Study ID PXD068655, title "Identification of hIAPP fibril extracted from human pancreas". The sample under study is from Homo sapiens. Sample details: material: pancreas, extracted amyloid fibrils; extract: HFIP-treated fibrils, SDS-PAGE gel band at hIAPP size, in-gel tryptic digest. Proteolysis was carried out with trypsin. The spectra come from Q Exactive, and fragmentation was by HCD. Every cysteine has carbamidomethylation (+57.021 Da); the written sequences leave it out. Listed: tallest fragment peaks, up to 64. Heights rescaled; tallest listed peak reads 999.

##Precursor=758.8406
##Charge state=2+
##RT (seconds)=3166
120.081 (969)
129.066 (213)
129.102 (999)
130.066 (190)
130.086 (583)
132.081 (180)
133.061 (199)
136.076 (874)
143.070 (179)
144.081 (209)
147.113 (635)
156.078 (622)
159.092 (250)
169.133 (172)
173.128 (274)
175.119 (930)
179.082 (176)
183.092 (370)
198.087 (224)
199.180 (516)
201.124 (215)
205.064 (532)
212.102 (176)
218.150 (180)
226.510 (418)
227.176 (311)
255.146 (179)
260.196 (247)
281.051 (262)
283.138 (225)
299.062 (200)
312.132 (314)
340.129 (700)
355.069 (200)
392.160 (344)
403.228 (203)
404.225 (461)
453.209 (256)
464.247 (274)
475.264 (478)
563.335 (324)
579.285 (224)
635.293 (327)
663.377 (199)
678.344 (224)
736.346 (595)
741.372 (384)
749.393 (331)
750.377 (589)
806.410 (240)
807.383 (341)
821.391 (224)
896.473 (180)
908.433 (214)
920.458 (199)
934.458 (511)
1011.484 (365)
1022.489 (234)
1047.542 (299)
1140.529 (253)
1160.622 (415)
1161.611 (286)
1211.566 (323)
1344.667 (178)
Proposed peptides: {"M[Oxidation]GTAEDFADQFLR": "99%"}
Modifications: oxidation on M1; Molecular formula: C65H97N17O23S; Monoisotopic mass: 1515.6664 Da; Precursor mass error: +0.2 ppm; Bonds covered: 8 of 12; Organism: Homo sapiens
Marked peaks:
120.081 F immonium
175.119 y1
205.064 b2
563.335 y4
749.393 y6
896.473 y7
1011.484 y8
1140.529 y9
1211.566 y10